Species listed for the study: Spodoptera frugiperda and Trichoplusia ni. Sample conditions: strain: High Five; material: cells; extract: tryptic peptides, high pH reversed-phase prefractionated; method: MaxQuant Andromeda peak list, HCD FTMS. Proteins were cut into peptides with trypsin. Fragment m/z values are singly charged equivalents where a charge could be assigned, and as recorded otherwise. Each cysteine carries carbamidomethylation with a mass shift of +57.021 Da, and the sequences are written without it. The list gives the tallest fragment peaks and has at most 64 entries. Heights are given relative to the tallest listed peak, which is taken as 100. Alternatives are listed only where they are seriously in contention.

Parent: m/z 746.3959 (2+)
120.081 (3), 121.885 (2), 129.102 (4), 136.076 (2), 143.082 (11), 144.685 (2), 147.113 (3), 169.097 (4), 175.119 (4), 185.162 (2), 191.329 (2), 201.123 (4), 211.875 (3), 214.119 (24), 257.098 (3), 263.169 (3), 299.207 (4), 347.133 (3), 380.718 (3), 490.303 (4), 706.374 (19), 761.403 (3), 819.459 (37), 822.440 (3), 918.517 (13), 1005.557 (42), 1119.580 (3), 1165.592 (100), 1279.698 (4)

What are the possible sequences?
AAAICSVLSETTLR (prob. 99%)

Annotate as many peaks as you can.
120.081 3 ?
121.885 2 ?
129.102 4 ?
136.076 2 ?
143.082 11 b2
144.685 2 ?
147.113 3 ?
169.097 4 ?
175.119 4 y1
185.162 2 ?
191.329 2 ?
201.123 4 internal LS
211.875 3 ?
214.119 24 b3
257.098 3 ?
263.169 3 ?
299.207 4 ?
347.133 3 ?
380.718 3 ?
490.303 4 y4
706.374 19 y6
761.403 3 ?
819.459 37 y7
822.440 3 ?
918.517 13 ?
1005.557 42 y9
1119.580 3 ?
1165.592 100 y10
1279.698 4 ?

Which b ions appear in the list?
b2 and b3.